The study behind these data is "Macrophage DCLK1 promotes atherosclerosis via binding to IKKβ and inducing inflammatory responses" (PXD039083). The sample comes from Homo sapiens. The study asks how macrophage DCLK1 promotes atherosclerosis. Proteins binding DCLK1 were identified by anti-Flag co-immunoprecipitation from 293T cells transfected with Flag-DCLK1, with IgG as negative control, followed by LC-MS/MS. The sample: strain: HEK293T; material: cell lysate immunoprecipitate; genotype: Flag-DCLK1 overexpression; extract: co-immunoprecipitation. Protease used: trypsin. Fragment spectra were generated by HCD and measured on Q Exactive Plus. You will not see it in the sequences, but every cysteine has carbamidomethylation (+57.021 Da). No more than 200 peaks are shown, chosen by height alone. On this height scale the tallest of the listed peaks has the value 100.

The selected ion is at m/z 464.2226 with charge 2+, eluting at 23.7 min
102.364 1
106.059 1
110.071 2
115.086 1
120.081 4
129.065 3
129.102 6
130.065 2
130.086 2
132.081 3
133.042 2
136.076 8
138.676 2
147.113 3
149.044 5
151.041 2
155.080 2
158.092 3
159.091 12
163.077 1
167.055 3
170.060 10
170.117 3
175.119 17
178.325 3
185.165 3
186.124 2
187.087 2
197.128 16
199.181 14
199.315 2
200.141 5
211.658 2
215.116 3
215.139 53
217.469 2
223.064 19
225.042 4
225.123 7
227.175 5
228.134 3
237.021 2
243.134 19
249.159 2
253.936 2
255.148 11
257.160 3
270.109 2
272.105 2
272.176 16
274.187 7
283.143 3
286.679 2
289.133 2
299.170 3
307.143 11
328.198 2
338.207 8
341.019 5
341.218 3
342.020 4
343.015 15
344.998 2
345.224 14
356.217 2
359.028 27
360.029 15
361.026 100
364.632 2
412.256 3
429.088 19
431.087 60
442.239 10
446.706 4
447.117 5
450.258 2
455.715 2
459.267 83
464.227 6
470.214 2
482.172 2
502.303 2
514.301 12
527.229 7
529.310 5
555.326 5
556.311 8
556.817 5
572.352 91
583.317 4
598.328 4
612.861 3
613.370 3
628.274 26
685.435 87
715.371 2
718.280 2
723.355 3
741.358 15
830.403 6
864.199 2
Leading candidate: WLTGYCK
Probability: 90%
Elemental formula: C43H62N10O11S; Mass error: -1.5 ppm; Intensity explained: 11%; Bond coverage: 5 of 6; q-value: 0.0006; Source protein: Archaemetzincin-2 (AMZ2, Q86W34); Precursor neutral mass: 926.431 Da
Assigned peaks:
147.113: y1+
307.143: y2+
527.229: y4+
628.274: y5+
741.358: y6+
129.102: y1-H2O+
130.086: y1-NH3+
289.133: y2-H2O+
723.355: y6-H2O+
272.176: a2+
455.715: p-NH3++
133.042: imm(C(cam))
136.076: imm(Y)
159.091: imm(W)